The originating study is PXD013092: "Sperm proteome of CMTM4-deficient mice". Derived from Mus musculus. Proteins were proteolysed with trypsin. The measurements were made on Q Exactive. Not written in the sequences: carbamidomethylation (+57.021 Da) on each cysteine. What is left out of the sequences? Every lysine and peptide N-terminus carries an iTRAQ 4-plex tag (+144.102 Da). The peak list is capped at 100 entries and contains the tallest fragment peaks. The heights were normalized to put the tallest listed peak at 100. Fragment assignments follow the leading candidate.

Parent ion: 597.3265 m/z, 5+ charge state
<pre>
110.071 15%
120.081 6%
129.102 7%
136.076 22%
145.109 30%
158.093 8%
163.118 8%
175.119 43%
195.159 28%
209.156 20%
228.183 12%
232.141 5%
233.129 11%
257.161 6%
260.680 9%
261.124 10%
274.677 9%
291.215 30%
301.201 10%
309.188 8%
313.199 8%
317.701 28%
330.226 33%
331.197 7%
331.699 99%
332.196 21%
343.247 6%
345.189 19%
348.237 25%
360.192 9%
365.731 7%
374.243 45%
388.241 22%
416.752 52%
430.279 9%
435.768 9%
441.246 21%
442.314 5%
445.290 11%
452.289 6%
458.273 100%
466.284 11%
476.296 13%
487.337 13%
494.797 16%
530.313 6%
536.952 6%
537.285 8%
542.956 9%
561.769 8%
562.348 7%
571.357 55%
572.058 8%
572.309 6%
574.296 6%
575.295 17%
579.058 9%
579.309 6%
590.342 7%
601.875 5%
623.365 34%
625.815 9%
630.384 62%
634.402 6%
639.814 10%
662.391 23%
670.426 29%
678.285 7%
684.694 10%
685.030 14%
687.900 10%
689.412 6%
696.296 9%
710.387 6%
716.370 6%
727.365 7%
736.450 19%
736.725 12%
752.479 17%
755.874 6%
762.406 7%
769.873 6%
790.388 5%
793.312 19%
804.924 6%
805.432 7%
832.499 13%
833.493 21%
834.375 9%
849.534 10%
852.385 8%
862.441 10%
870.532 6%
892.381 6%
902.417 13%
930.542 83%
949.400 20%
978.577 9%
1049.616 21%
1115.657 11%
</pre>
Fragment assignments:
175.119,y1
458.273,y4
571.357,y5
670.426,y6
833.493,y7
930.542,y8
601.875,y9++
630.384,y10++
687.900,y11++
684.694,y17+++
736.725,y19+++
209.156,b1++
274.677,b2++
662.391,b3
331.699,b3++
388.241,b4++
832.499,b5
416.752,b5++
466.284,b6++
494.797,b7++
530.313,b8++
804.924,b12++
536.952,b12+++
862.441,b13++
575.295,b13+++
685.030,b15+++
158.093,y1-NH3
257.161,y2-NH3
441.246,y4-NH3
634.402,a3
233.129,internal PY-CO
261.124,internal PY
330.226,internal GK
360.192,internal PYV
590.342,internal GKPY
136.076,imm Y
145.109,whole tag
537.285,b12+++ isotope
805.432,b12++ isotope
Peptide candidates: {"KMNLGVGAYRDDN(+0.98)GKPYVLPSVR": "98%"}
Modifications: deamidation on N13
Elemental formula: C124[13C]9H216N35[15N]3O37S
Monoisotopic mass: 2981.6122 Da
Error: -5.4 ppm
Cleavages seen: 17 of 22
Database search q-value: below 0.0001
Source protein: Aspartate aminotransferase, mitochondrial (Got2, P05202)
Protein's organism: Mus musculus
Neutral mass: 2981.596 Da
Order taken from the database: Y9-D12, P20-V22